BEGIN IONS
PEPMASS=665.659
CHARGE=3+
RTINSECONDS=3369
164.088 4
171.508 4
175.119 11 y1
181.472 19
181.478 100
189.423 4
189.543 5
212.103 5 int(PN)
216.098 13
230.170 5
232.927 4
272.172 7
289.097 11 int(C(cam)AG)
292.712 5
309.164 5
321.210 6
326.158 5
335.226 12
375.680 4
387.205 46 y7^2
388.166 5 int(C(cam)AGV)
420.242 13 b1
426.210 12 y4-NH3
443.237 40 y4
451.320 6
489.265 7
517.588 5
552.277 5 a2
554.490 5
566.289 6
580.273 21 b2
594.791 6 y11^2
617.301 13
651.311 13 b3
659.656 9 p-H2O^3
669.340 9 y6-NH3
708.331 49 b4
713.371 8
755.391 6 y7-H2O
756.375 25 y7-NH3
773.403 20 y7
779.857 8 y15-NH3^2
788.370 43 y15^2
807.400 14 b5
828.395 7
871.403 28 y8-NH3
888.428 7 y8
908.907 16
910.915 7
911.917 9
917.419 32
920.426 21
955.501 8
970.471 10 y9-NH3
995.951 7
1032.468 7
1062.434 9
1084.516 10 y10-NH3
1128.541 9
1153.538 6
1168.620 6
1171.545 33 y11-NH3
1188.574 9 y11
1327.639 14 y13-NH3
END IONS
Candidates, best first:
1. (tmtpro)-DC(cam)AGVSNVDSSRPNGR (prob. 99%)
Mods: a TMTpro tag on the N-terminus and carbamidomethylation on C2
Chemical formula: C72[13C]7H132N26[15N]2O30S
Calculated monoisotopic mass: 1993.9560 Da

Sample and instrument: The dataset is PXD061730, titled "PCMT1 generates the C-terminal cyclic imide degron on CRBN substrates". Species listed for the study: Homo sapiens and Mus musculus. Conditions of this sample: run type: fraction series; material: hippocampus; tmt channels: wild type and Crbn knockout mice (4 each); fraction: 10. Proteolysis was carried out with trypsin. Instrument = Orbitrap Eclipse; fragmentation = HCD.